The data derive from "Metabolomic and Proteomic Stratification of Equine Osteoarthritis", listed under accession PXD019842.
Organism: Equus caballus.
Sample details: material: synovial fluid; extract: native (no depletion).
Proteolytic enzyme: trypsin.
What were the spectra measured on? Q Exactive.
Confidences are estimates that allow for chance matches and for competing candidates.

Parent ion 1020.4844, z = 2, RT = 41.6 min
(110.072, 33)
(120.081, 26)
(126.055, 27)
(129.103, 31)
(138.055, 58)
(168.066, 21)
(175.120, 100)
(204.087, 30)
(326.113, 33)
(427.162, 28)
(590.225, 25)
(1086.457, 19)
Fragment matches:
y1 +R: 175.12
y2 +C[Trioxidation]: 326.11
y3 +T: 427.16
y4 +Y: 590.23
y10: 1086.46
imm(H): 110.07
imm(F): 120.08
Top hit: VSFHLDALAPGDGGLYTC[Trioxidation]R
Match probability: 40%
Competing matches: none
Measured neutral mass: 2038.954 Da